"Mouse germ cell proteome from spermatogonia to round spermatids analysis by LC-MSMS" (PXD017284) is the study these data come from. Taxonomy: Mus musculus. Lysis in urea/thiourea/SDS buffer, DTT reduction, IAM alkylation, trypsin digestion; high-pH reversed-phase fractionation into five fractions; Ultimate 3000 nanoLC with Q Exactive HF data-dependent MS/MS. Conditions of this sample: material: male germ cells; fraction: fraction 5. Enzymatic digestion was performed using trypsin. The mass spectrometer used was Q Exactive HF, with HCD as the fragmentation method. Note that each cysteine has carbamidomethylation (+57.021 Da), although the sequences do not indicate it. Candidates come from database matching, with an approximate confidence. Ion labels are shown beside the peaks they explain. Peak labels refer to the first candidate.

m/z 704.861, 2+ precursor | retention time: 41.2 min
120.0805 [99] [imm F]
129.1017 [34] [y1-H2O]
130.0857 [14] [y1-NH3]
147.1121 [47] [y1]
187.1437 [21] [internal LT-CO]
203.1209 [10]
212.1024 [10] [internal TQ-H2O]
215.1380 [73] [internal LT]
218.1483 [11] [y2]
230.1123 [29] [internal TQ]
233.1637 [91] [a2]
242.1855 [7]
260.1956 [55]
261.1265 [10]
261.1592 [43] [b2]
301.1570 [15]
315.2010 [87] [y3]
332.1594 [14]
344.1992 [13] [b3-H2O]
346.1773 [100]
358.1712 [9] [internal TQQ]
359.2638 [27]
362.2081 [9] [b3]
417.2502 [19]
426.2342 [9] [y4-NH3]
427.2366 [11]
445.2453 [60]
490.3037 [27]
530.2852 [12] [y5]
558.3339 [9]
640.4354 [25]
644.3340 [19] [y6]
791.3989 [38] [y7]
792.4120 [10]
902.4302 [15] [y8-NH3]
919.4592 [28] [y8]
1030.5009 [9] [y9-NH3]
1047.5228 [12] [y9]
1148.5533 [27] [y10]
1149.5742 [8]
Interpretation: FLTQQFNSQPAK - 0.99
Modified residues: none
Molecular formula: C64H97N17O19
Explained intensity: 65%
Cleavages seen: 9 of 11
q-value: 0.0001
Protein's organism: Mus musculus
Neutral mass: 1407.707 Da